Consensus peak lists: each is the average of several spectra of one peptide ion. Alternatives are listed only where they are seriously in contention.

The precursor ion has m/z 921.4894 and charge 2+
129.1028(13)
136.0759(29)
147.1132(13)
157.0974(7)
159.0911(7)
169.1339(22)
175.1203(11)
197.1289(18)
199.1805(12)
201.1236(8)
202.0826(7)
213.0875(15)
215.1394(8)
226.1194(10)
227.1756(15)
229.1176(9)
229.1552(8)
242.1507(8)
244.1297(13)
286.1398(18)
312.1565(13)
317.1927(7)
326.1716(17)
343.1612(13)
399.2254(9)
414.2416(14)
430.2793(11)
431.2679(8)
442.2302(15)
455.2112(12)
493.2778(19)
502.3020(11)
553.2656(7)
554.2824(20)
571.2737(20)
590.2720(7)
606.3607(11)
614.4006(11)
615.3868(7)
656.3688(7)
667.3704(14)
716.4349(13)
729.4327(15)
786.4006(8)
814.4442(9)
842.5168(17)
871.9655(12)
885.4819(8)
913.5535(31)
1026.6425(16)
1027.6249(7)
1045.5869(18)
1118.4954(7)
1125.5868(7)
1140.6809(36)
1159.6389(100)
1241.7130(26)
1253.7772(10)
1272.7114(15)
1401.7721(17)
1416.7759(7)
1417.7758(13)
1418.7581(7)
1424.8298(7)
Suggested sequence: NSTDGNINLAIDAIIAAR (secure, 99%)
Calculated monoisotopic mass: 1840.9643 Da | Stretches of unproven order: N1-S2, T3-D4, G5-N6, A13-I14
Identified fragments: {"175.12": "y1", "317.19": "y3", "430.28": "y4", "614.40": "y6", "729.43": "y7", "842.52": "y8", "913.55": "y9", "1026.64": "y10", "1140.68": "y11", "1253.78": "y12", "1424.83": "y14", "202.08": "b2"}

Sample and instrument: Taxonomy: Escherichia coli. Fragmented by HCD.